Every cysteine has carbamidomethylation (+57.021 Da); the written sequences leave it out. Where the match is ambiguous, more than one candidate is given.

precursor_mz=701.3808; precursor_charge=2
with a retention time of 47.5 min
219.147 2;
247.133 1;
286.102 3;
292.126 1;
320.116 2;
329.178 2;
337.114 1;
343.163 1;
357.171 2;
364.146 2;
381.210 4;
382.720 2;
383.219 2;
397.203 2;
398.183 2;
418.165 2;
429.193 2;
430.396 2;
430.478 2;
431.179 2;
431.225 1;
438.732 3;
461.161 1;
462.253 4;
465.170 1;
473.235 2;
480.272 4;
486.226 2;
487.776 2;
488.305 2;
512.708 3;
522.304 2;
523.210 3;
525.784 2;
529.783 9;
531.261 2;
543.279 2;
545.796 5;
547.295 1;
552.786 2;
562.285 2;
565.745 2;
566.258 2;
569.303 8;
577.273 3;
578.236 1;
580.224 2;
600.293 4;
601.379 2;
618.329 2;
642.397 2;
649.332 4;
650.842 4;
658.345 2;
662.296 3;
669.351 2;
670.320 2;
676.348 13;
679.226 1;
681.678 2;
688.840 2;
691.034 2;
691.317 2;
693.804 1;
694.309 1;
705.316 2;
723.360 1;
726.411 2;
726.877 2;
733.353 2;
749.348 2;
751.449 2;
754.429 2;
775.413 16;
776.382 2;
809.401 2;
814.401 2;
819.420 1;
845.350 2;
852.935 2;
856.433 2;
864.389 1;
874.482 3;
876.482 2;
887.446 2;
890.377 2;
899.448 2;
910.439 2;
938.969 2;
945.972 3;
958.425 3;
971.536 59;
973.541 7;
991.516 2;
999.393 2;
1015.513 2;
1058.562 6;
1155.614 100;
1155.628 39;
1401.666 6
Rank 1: FVPSPVVVDDTVK [0.99]
Calculated mass: 1400.7551 Da; Precursor mass error: -5.8 ppm; Intensity explained: 38%; Bonds covered: 8 of 12; Neutral mass: 1400.747 Da
Ion assignments:
971.536  y9+
1155.628  y11+
775.413  y7+
676.348  y6+
529.783  y10++
569.303  y11-H2O++
1058.562  y10+
462.253  y4+
381.210  internal VPSP
874.482  y8+
577.273  y5+
658.345  y6-H2O+
726.411  b7+
219.147  a2+
429.193  internal VVDD
431.225  b4+

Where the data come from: Digestion enzyme: trypsin.